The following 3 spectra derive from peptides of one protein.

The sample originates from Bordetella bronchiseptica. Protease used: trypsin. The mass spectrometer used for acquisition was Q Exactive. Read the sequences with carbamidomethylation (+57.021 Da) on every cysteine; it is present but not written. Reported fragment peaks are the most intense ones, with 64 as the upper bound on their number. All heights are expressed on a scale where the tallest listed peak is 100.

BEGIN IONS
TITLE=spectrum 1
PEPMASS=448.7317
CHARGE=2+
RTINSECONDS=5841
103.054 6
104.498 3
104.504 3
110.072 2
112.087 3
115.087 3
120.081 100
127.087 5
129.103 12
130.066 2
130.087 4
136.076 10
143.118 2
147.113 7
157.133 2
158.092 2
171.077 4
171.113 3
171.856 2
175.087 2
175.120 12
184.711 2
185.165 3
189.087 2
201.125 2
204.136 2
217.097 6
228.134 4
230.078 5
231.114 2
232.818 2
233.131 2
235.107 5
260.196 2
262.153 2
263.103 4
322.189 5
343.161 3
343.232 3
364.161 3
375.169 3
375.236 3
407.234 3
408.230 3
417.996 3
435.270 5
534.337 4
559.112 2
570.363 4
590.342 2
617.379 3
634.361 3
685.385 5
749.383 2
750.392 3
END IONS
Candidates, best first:
1) FDNIM[Oxidation]LK [0.99]
Assigned peaks:
* 120.081 = imm F
* 129.103 = y_1-H2O+
* 130.087 = y_1-NH3+
* 147.113 = y_1+
* 228.134 = int NI
* 230.078 = int DN
* 235.107 = a_2+
* 260.196 = y_2+
* 263.103 = b_2+
* 343.161 = int DNI
* 343.232 = y_3-CH4SO+
* 375.169 = int NIM[Oxidation]
* 407.234 = y_3+
* 570.363 = y_5-CH4SO+
* 634.361 = y_5+
* 685.385 = y_6-CH4SO+
* 749.383 = y_6+

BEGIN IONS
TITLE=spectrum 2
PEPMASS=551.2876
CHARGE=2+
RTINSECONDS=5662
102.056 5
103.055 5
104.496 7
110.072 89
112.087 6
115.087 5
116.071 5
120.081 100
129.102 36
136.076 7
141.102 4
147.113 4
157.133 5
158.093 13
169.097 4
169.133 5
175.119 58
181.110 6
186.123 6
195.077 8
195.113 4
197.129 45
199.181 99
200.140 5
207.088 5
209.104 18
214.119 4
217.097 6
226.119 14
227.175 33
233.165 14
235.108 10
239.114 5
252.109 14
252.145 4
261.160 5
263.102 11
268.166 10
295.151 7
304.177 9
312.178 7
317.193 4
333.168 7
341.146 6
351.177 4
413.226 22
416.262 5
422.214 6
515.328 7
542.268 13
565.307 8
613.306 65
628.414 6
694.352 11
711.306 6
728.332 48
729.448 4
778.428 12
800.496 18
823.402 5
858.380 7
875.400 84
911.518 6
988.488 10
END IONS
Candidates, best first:
1) LLFDAETHR [0.99]
Assigned peaks:
* 102.056 = imm E
* 110.072 = imm H
* 112.087 = imm R-NH3
* 120.081 = imm F
* 158.093 = y_1-NH3+
* 175.119 = y_1+
* 199.181 = a_2+
* 227.175 = b_2+
* 233.165 = int LF-CO
* 235.108 = int FD-CO
* 239.114 = int TH
* 261.160 = int LF
* 263.102 = int FD
* 295.151 = y_2-NH3+
* 312.178 = y_2+
* 413.226 = y_3+
* 542.268 = y_4+
* 613.306 = y_5+
* 711.306 = y_6-NH3+
* 728.332 = y_6+
* 858.380 = y_7-NH3+
* 875.400 = y_7+
* 988.488 = y_8+

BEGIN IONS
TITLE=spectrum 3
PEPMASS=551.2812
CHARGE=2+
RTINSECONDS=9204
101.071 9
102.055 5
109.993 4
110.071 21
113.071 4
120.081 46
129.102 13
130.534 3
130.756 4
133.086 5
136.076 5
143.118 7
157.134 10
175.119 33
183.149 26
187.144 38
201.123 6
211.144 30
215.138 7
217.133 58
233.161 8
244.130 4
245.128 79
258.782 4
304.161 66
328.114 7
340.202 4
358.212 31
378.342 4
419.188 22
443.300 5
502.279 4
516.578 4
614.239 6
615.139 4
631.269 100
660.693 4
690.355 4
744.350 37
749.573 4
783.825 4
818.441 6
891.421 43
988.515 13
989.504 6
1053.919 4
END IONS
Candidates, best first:
1) LPFLPDDER [0.99]
Assigned peaks:
* 102.055 = imm E
* 120.081 = imm F
* 175.119 = y_1+
* 183.149 = a_2+
* 211.144 = b_2+
* 217.133 = int PF-CO
* 245.128 = int PF
* 304.161 = y_2+
* 328.114 = int PDD
* 340.202 = b_3-H2O+
* 358.212 = b_3+
* 419.188 = y_3+
* 614.239 = y_5-NH3+
* 631.269 = y_5+
* 744.350 = y_6+
* 891.421 = y_7+

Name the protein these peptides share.
Dihydrolipoyl dehydrogenase (lpdA_1, A0ABR4REC4).

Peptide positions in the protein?
LPFLPDDER (266-274), FDNIMLK (343-349), LLFDAETHR (513-521).

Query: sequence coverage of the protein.
The peptides cover 25 of the 586 residues, i.e. 4%.